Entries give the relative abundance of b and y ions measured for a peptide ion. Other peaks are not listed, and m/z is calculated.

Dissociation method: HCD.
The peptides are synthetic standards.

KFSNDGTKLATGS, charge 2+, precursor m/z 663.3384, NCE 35
106.050[21] [y1]
163.071[57] [y2]
264.119[93] [y3]
276.171[100] [b2]
335.156[21] [y4]
363.203[29] [b3]
448.240[21] [y5]
477.246[14] [b4]
496.264[50] [b9 2+]
531.783[57] [b10 2+]
576.335[50] [y6]
582.306[21] [b11 2+]
592.273[79] [b5]
610.817[21] [b12 2+]
649.294[14] [b6]
677.383[7] [y7]
734.404[57] [y8]
750.342[93] [b7]
849.431[21] [y9]
878.437[71] [b8]
963.474[29] [y10]
991.521[43] [b9]
1050.506[79] [y11]
1062.558[50] [b10]
1197.575[43] [y12]

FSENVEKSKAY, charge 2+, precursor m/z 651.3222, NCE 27
182.081[32] [y1]
235.108[39] [b2]
253.118[49] [y2]
364.150[11] [b3]
381.213[14] [y3]
468.245[23] [y4]
469.751[15] [y8 2+]
478.193[23] [b4]
525.267[58] [b9 2+]
534.272[53] [y9 2+]
560.785[100] [b10 2+]
577.262[24] [b5]
577.788[68] [y10 2+]
596.340[33] [y5]
706.304[10] [b6]
725.383[66] [y6]
824.451[26] [y7]
834.399[6] [b7]
921.431[23] [b8]
938.494[50] [y8]
1049.526[36] [b9]
1067.537[30] [y9]
1120.563[7] [b10]
1154.569[17] [y10]

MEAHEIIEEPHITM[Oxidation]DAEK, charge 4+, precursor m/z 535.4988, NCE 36
147.113[81] [y1]
235.097[3] [b4 2+]
261.090[16] [b2]
276.155[21] [y2]
299.618[15] [b5 2+]
347.193[50] [y3]
356.160[7] [b6 2+]
439.199[7] [y11 3+]
462.219[16] [y4]
469.186[28] [b4]
480.726[53] [y8 2+]
529.253[100] [y9 2+]
541.745[2] [b9 2+]
590.271[3] [b10 2+]
593.774[10] [y10 2+]
598.229[61] [b5]
603.289[22] [y15 3+]
609.255[11] [y5]
626.968[5] [y16 3+]
658.295[15] [y11 2+]
658.801[13] [b11 2+]
669.982[3] [y17 3+]
710.303[54] [y6]
711.313[65] [b6]
714.837[16] [y12 2+]
715.343[15] [b12 2+]
765.867[2] [b13 2+]
771.379[7] [y13 2+]
823.387[48] [y7]
824.397[26] [b7]
835.901[4] [y14 2+]
953.440[5] [b8]
960.445[12] [y8]
1057.498[22] [y9]
1082.482[6] [b9]
1186.541[3] [y10]
1315.583[4] [y11]
1316.594[2] [b11]
1428.667[1] [y12]

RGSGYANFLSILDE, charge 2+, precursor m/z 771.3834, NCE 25
148.060[20] [y1]
263.087[70] [y2]
353.667[1] [b7 2+]
376.171[71] [y3]
427.201[26] [b8 2+]
483.743[34] [b9 2+]
489.255[15] [y4]
521.247[6] [b5]
527.259[52] [b10 2+]
576.288[19] [y5]
583.801[14] [b11 2+]
592.284[10] [b6]
640.343[15] [b12 2+]
689.372[8] [y6]
697.857[6] [b13 2+]
706.327[21] [b7]
836.440[2] [y7]
853.395[31] [b8]
966.479[70] [b9]
1053.511[60] [b10]
1166.595[100] [b11]
1279.679[29] [b12]
1394.706[4] [b13]

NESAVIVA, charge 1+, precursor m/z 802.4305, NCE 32
244.093[66] [b2]
331.125[19] [b3]
402.162[100] [b4]
501.230[85] [b5]
614.314[28] [b6]

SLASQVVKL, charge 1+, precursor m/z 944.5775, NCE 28
201.123[11] [b2]
260.197[30] [y2]
272.160[18] [b3]
359.265[14] [y3]
458.334[16] [y4]
487.251[30] [b5]
586.320[100] [b6]
673.424[23] [y6]
685.388[43] [b7]

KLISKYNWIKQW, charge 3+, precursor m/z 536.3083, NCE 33
205.097[100] [y1]
242.186[47] [b2]
333.156[47] [y2]
355.270[21] [b3]
442.302[11] [b4]
461.251[58] [y3]
517.295[5] [b8 2+]
570.397[11] [b5]
574.335[26] [y4]
583.311[11] [y8 2+]
626.827[21] [y9 2+]
637.885[16] [b10 2+]
683.369[32] [y10 2+]
701.914[11] [b11 2+]
739.911[21] [y11 2+]
760.414[11] [y5]
874.457[5] [y6]
1033.583[5] [b8]
1037.520[5] [y7]

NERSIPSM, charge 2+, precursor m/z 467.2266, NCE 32
150.058[37] [y1]
237.090[19] [y2]
244.093[1] [b2]
334.143[39] [y3]
349.185[3] [b6 2+]
400.194[9] [b3]
487.226[40] [b4]
600.310[100] [b5]
690.360[4] [y6]
784.395[19] [b7]
819.403[2] [y7]